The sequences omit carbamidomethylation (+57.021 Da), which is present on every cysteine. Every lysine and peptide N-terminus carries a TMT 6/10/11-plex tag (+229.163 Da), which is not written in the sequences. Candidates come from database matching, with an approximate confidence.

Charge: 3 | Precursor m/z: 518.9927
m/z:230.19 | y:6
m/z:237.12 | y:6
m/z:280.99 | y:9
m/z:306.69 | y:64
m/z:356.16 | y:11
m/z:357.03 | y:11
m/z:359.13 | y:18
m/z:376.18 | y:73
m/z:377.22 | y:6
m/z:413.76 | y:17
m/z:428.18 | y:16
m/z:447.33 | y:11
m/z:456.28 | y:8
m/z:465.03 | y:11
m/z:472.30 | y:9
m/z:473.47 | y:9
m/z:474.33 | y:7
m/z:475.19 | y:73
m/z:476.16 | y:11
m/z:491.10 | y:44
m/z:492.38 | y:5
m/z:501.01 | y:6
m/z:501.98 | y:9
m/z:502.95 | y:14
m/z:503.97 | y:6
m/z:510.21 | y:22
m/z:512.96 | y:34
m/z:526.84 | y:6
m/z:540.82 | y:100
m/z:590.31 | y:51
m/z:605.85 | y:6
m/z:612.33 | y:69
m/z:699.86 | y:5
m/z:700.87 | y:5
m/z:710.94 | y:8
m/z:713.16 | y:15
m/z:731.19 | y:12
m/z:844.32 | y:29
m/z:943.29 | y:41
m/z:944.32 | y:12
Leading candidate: DSVLSLVHVK (99%)
Chemical formula: C65[13C]8H125N15[15N]2O19
Monoisotopic mass: 1553.9547 Da
Precursor error: +1.0 ppm
Matched intensity: 73%
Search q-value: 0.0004
Observed mass: 1553.956 Da
What each peak is: {"y_3(2+)": 306.69, "y_4(2+)": 356.16, "y_1-NH3": 359.13, "y_1": 376.18, "y_1 isotope": 377.22, "b_6-H2O(2+)": 413.76, "y_6-H2O(2+)": 447.33, "y_6(2+)": 456.28, "b_7(2+)": 472.30, "y_2": 475.19, "y_2 isotope": 476.16, "b_8(2+)": 540.82, "b_9(2+)": 590.31, "y_9(2+)": 605.85, "y_3": 612.33, "b_5-H2O": 713.16, "b_5": 731.19, "b_6": 844.32, "b_7": 943.29, "b_7 isotope": 944.32}

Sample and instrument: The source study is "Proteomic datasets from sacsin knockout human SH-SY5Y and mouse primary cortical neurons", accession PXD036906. organism=Mus musculus. Enzyme used for proteolysis: trypsin. Fragmentation mode: CID. Fragment m/z values are accurate only to about 0.5.